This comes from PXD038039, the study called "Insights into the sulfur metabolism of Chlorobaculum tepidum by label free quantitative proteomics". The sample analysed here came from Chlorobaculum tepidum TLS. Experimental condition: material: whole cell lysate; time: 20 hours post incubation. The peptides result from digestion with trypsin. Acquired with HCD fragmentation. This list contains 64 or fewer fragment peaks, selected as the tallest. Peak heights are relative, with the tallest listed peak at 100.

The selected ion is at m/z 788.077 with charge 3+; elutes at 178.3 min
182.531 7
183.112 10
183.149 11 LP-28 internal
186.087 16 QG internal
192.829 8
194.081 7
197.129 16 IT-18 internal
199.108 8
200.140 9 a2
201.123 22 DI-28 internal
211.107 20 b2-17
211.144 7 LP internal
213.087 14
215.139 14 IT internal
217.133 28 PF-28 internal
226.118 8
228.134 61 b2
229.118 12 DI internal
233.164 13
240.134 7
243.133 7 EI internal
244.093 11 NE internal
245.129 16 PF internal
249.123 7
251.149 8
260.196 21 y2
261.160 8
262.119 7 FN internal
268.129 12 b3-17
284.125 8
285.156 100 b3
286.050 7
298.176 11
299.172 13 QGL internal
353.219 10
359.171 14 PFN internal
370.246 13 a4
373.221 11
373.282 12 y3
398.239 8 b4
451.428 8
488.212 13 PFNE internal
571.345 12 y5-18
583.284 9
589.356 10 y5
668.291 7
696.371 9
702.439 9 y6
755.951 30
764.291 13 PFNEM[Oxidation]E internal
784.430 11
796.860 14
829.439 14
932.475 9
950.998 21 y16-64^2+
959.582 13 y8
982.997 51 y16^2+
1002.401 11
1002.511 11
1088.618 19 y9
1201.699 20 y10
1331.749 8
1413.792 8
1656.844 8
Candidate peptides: {"VQGLPFNEM[Oxidation]EIEEKITDILK": "99%"}
PTMs: oxidation on M9; Elemental formula: C105H172N24O35S; Explained intensity: 67%; Bonds covered: 10 of 19